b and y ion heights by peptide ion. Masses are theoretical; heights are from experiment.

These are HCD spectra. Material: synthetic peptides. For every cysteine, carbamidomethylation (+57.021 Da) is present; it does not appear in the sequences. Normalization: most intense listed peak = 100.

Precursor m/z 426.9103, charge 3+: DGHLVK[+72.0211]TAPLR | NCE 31
<peaks>
173.056(3) = b2
175.119(50) = y1
193.132(15) = y3^2+
228.650(1) = y4^2+
288.203(5) = y2
310.115(18) = b3
361.695(7) = b6^2+
379.232(4) = y6^2+
385.256(100) = y3
412.219(11) = b7^2+
423.199(29) = b4
456.293(29) = y4
522.267(34) = b5
557.341(38) = y5
722.383(9) = b6
757.457(3) = y6
823.431(4) = b7
894.468(1) = b8
</peaks>

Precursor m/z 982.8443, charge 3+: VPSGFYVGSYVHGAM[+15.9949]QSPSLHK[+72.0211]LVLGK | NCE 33
<peaks>
147.113(61) = y1
197.128(100) = b2
204.134(57) = y2
284.160(30) = b3
317.218(53) = y3
341.182(42) = b4
416.287(39) = y4
488.250(31) = b5
529.371(42) = y5
651.314(69) = b6
729.487(29) = y6
866.546(28) = y7
895.983(41) = y16^2+
1099.075(39) = y20^2+
1148.609(59) = y21^2+
1163.715(84) = y10
1230.141(30) = y22^2+
1250.747(39) = y11
1375.702(32) = y25^2+
</peaks>

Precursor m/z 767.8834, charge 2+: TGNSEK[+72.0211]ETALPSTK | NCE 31
<peaks>
147.113(6) = y1
159.076(10) = b2
248.160(9) = y2
273.119(11) = b3
335.193(8) = y3
360.151(6) = b4
432.245(100) = y4
489.194(4) = b5
523.790(2) = y9^2+
545.329(13) = y5
588.311(1) = y10^2+
616.366(11) = y6
631.827(1) = y11^2+
688.849(1) = y12^2+
689.310(2) = b6
694.831(1) = b13^2+
717.360(1) = y13^2+
717.414(17) = y7
818.353(2) = b7
846.457(18) = y8
919.400(1) = b8
990.437(2) = b9
1046.573(16) = y9
1103.521(4) = b10
1175.615(6) = y10
1200.574(1) = b11
1262.647(6) = y11
1376.690(1) = y12
1433.712(1) = y13
</peaks>

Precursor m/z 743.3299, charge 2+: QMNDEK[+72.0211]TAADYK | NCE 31
<peaks>
147.113(56) = y1
260.106(7) = b2
310.176(100) = y2
425.203(49) = y3
434.724(5) = y7^2+
489.176(2) = b4
496.240(31) = y4
499.245(3) = y8^2+
567.277(44) = y5
668.325(68) = y6
818.335(1) = b6
868.441(36) = y7
919.383(1) = b7
990.420(1) = b8
997.484(36) = y8
1112.511(16) = y9
1226.554(17) = y10
1357.594(2) = y11
</peaks>

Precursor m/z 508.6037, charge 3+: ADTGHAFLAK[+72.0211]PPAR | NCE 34
<peaks>
172.108(2) = y3^2+
175.119(56) = y1
187.071(5) = b2
220.634(18) = y4^2+
246.156(3) = y2
343.209(21) = y3
440.262(100) = y4
482.199(7) = b5
553.237(17) = b6
640.378(11) = y5
700.305(18) = b7
711.415(11) = y6
813.389(20) = b8
884.426(13) = b9
971.567(4) = y8
1042.604(3) = y9
</peaks>

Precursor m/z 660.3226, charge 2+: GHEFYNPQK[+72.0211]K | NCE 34
<peaks>
147.113(17) = y1
195.088(100) = b2
324.130(54) = b3
347.229(40) = y2
471.199(13) = b4
475.287(5) = y3
572.340(63) = y4
587.270(2) = b9^2+
631.812(6) = y9^2+
634.262(7) = b5
686.383(13) = y5
748.305(24) = b6
845.358(3) = b7
849.446(15) = y6
973.416(6) = b8
996.515(21) = y7
1125.557(30) = y8
1173.532(3) = b9
</peaks>

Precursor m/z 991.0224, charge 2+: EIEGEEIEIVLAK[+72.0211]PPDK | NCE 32
<peaks>
147.113(3) = y1
243.134(8) = b2
262.140(2) = y2
359.193(8) = y3
372.177(5) = b3
429.198(5) = b4
456.245(100) = y4
470.279(1) = y8^2+
558.241(7) = b5
656.361(14) = y5
687.283(10) = b6
727.398(11) = y6
763.403(1) = b13^2+
800.367(7) = b7
840.483(10) = y7
869.959(1) = y15^2+
929.410(4) = b8
939.551(11) = y8
1042.494(3) = b9
1052.635(10) = y9
1141.562(3) = b10
1181.678(6) = y10
1254.646(1) = b11
1294.762(3) = y11
1423.804(2) = y12
1525.800(1) = b13
1552.847(1) = y13
1609.868(1) = y14
</peaks>

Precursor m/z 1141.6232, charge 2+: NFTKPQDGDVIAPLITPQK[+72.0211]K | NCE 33
<peaks>
147.113(3) = y1
262.119(46) = b2
347.229(35) = y2
363.166(22) = b3
475.287(4) = y3
572.340(100) = y4
588.314(3) = b5
673.388(33) = y5
716.373(3) = b6
786.472(5) = y6
831.400(7) = b7
996.609(46) = y8
1003.448(6) = b9
1067.646(17) = y9
1180.730(10) = y10
1215.600(6) = b11
1279.798(8) = y11
1286.638(7) = b12
1451.847(6) = y13
1566.874(4) = y14
1791.985(21) = y16
</peaks>

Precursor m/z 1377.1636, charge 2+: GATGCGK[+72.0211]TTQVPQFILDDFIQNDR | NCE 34
<peaks>
175.119(11) = y1
230.114(2) = b3
287.135(1) = b4
290.146(3) = y2
404.189(6) = y3
504.187(4) = b6
532.247(12) = y4
645.331(7) = y5
704.303(1) = b7
792.400(29) = y6
805.351(1) = b8
907.427(27) = y7
1022.454(13) = y8
1135.538(19) = y9
1248.622(10) = y10
1395.690(9) = y11
1505.705(1) = b14
1523.749(2) = y12
1620.802(100) = y13
1719.870(12) = y14
1847.929(3) = y15
1948.976(5) = y16
</peaks>

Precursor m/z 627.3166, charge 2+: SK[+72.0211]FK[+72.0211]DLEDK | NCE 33
<peaks>
147.113(47) = y1
262.140(28) = y2
288.155(61) = b2
391.182(13) = y3
435.224(17) = b3
483.743(7) = y7^2+
504.266(17) = y4
619.293(40) = y5
819.409(39) = y6
966.478(100) = y7
1107.520(16) = b8
</peaks>

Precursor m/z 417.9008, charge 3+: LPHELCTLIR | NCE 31
<peaks>
144.605(1) = y2^2+
175.119(100) = y1
201.147(8) = y3^2+
211.144(3) = b2
251.671(3) = y4^2+
288.203(76) = y2
295.668(2) = b5^2+
331.686(4) = y5^2+
348.203(11) = b3
388.228(2) = y6^2+
401.287(49) = y3
426.208(2) = b7^2+
477.246(37) = b4
502.335(65) = y4
521.279(28) = y8^2+
569.805(28) = y9^2+
590.330(13) = b5
662.365(20) = y5
750.360(4) = b6
775.449(9) = y6
851.408(6) = b7
904.492(23) = y7
</peaks>